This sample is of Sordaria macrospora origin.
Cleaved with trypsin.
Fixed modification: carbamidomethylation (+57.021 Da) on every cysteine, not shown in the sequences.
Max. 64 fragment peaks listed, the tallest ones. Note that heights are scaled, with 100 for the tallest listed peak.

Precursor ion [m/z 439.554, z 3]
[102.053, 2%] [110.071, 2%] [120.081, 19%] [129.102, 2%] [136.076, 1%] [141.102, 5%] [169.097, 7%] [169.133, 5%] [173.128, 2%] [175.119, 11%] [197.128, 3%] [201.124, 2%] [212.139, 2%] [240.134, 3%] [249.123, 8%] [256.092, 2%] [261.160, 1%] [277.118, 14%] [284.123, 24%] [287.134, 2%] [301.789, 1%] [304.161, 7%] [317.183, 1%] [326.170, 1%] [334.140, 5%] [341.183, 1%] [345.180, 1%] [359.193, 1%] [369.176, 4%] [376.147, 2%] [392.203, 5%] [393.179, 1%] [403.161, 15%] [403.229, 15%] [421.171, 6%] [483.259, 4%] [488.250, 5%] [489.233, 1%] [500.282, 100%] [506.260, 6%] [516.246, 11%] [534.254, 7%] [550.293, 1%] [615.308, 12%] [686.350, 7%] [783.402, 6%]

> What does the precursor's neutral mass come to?
Multiplying (m/z − 1.00728) by 3 gives a neutral mass of 1315.640 Da.

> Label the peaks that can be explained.
500.282 [y4], 284.123 [internal PAD], 120.081 [imm(F)], 403.161 [b4-H2O], 403.229 [y3], 277.118 [b2], 615.308 [y5], 175.119 [y1], 516.246 [b5-H2O], 249.123 [a2], 686.350 [y6], 534.254 [b5], 169.097 [internal PA], 304.161 [y2], 506.260 [a5], 783.402 [y7], 421.171 [b4], 334.140 [b3], 392.203 [y7 2+], 141.102 [internal PA-CO], 169.133 [internal PV-CO], 483.259 [y4-NH3], 197.128 [internal PV], 287.134 [y2-NH3], 173.128 [internal SI-CO], 201.124 [internal SI], 102.053 [imm(E)], 393.179 [a4], 326.170 [internal PVE]

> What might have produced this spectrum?
FEGSIPADPVER
Estimated probability: 0.99

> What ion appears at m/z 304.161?
What appears at m/z 304.161 is y2, namely the last 2 residues (ER), charge 1+.

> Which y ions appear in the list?
y1, y2, y3, y4, y5, y6 and y7.

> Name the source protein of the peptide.
Linoleate diol synthase (SMACR_09193, A0A8S9A3N1), residues 468 to 479 (shared; other genes: 1).

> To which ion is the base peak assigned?
It is y4 at m/z 500.282: the last 4 residues (PVER), charge 1+.